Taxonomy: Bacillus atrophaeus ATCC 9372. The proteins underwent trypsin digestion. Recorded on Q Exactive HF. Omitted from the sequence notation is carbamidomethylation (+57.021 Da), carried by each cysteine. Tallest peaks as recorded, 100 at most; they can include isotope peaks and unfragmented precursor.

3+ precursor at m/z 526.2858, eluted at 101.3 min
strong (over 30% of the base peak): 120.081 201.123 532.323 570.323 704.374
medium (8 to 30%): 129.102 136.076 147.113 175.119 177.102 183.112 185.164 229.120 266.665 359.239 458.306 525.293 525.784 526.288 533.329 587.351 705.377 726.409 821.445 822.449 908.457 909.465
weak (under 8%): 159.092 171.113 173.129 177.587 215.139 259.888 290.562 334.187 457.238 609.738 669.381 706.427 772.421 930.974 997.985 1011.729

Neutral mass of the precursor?
Applying (m/z − 1.00728) × 3 yields 1575.836 Da.

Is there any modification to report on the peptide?
The answer is no.

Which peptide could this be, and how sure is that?
1. NKVDIVGFGDPIFR (very high)

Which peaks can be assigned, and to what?
120.081 = Imm-F, 175.119 = y1, 229.120 = b4 2+, 266.665 = y4 2+, 457.238 = b4, 526.288 = parent 3+, 532.323 = y4, 533.329 = y4 M+1, 570.323 = b5, 669.381 = b6, 704.374 = y6, 705.377 = y6 M+1, 726.409 = b7, 908.457 = y8, 909.465 = y8 M+1

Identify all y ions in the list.
y1, y4, y6 and y8.

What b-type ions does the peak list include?
b4, b5, b6 and b7.

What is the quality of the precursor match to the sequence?
The m/z calculates to 526.2876, so the error is -3.4 ppm.

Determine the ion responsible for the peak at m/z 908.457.
The ion at m/z 908.457 is y8, corresponding to the last 8 residues (GFGDPIFR), charge 1+.